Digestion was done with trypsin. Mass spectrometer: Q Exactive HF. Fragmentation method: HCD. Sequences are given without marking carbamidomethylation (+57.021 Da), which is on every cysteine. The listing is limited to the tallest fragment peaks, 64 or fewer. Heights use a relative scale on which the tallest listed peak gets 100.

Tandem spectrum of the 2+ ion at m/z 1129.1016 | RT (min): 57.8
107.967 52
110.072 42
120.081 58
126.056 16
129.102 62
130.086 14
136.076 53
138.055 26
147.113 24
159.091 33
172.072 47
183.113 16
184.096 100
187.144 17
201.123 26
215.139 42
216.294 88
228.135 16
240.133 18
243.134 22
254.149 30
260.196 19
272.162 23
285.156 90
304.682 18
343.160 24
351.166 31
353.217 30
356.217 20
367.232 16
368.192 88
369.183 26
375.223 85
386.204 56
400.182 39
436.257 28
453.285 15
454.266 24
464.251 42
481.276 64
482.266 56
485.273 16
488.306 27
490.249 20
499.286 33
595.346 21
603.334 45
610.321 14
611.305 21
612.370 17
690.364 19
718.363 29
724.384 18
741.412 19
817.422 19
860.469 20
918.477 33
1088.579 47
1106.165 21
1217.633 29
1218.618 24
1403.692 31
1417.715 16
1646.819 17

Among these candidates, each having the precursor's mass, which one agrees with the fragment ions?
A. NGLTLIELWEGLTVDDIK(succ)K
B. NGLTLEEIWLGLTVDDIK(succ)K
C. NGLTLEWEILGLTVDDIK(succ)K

The answer is NGLTLIELWEGLTVDDIK(succ)K, option A.

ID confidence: high, 98%
Fragment annotation: [(147.113, "y1"), (375.223, "y2"), (488.306, "y3"), (603.334, "y4"), (718.363, "y5"), (817.422, "y6"), (918.477, "y7"), (1088.579, "y9"), (1217.633, "y10"), (1403.692, "y11"), (172.072, "b2"), (285.156, "b3"), (386.204, "b4"), (499.286, "b5"), (612.370, "b6"), (741.412, "b7"), (129.102, "y1-18"), (130.086, "y1-17"), (368.192, "b4-18"), (481.276, "b5-18"), (482.266, "b5-17"), (595.346, "b6-17"), (724.384, "b7-17"), (183.113, "internal-TV-18"), (187.144, "internal-LT-28"), (201.123, "internal-TV"), (215.139, "internal-LT"), (243.134, "internal-IE"), (254.149, "internal-GLT-18"), (272.162, "internal-GLT"), (356.217, "internal-LIE"), (159.091, "immonium W")]